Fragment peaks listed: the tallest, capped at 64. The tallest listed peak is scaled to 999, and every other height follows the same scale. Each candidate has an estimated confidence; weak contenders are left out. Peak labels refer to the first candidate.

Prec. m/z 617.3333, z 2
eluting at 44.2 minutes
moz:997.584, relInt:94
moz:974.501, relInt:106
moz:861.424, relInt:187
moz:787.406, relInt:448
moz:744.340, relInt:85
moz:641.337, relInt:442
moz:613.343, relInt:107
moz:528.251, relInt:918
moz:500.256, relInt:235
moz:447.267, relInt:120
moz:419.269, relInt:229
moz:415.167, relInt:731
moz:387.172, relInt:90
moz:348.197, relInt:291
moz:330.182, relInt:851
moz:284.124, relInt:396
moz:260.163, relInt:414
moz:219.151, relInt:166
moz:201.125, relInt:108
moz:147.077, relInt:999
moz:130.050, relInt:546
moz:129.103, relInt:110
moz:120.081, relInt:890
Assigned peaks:
147.077 → y1 +Q
260.163 → y2 +I
787.406 → y7
201.125 → b2 +LS
348.197 → b3 +F
447.267 → b4 +V
861.424 → b8
974.501 → b9 +I
130.050 → y1-NH3
330.182 → b3-H2O
419.269 → a4
284.124 → internal PGE
415.167 → internal PGEM
528.251 → internal PGEMI
641.337 → internal PGEMII
120.081 → immonium F
Top hit: LSFVPGEMIIQ [0.99]
Mods: none; Elemental formula: C57H92N12O16S; Mass error: +3.7 ppm; Matched intensity: 90%; Bonds covered: 6 of 10; From protein: NADPH-dependent glutamate synthase beta chain (SAMN02745219_00284, A0A1M6B2G6); Peptide ends: one end was not made by the enzyme; Order not fixed by the main ion series: L1-S2, P5-M8

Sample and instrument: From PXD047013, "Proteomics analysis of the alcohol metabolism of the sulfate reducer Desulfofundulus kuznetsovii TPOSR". The origin of the sample is Desulfofundulus sp. TPOSR. Recorded for this sample: strain: TPOSR (DSM 110707); genome: GCF_011393055.1; material: cells; treatment: methanol (20 mM) as electron donor; time: mid-exponential phase. The proteins were cleaved with trypsin. These are HCD spectra acquired on Orbitrap Exploris 480.